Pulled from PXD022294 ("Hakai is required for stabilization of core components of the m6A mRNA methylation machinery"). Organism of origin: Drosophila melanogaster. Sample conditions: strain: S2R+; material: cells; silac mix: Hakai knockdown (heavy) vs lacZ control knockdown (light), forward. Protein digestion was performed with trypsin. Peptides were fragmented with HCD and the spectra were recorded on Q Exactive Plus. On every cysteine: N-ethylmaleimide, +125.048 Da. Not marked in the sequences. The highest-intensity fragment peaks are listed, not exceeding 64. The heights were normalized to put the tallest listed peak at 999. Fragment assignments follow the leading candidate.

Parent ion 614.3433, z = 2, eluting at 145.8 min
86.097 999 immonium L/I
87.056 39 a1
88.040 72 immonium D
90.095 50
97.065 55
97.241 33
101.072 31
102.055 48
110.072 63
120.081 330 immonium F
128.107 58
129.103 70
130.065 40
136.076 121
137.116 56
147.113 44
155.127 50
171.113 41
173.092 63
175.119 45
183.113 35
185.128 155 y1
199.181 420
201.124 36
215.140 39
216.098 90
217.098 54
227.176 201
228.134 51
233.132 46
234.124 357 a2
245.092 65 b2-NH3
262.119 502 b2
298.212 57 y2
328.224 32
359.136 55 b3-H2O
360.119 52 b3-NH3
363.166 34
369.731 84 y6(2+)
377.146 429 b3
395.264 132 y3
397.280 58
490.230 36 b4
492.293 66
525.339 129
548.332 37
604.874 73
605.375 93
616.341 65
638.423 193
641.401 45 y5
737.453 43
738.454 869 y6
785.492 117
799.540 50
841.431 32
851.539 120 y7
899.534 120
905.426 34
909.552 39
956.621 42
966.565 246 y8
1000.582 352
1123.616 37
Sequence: NFDLPFVPLR[Label:13C(6)15N(4)]
Probability: 99%
Elemental formula: C53[13C]6H88N10[15N]4O14 | Theoretical neutral mass: 1226.6687 Da | Precursor mass error: +2.7 ppm | Backbone bonds with an ion: 7 of 9 | Precursor neutral mass: 1226.672 Da